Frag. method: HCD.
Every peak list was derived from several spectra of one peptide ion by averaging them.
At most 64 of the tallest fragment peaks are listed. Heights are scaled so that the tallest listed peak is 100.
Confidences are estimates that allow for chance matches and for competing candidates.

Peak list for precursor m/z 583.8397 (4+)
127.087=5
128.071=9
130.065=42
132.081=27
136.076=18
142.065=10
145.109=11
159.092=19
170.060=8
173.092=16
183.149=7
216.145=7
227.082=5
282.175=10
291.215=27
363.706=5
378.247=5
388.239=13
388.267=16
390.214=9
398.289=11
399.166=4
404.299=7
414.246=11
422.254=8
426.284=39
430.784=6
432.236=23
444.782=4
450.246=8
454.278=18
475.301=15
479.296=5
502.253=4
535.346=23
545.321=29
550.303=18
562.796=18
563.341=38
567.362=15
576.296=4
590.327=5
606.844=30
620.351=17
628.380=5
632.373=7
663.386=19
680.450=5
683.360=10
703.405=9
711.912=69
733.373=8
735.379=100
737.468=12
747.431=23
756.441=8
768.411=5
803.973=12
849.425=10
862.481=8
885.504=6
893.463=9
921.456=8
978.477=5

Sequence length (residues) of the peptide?
Residues: 20.

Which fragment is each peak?
136.076 imm Y
145.109 whole tag
216.145 b1
282.175 b4 2+
363.706 b5 2+
398.289 a3
414.246 y4
426.284 b3
535.346 a4
550.303 y10 2+
563.341 b4
606.844 y11 2+
663.386 y12 2+
703.405 y13-NH3 2+
711.912 y13 2+
747.431 y14 2+
768.411 y7-NH3
803.973 y15 2+
885.504 y16 2+

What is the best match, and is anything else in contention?
1) (itraq4)-APLHYLAPLLSNLSQRPAAR (prob. 99%)

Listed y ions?
y4, y10, y11, y12, y13, y14, y15 and y16.

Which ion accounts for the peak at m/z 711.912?
It is y13 2+ at m/z 711.912: the last 13 residues (PLLSNLSQRPAAR), charge 2+.

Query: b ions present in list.
b1, b3, b4 and b5.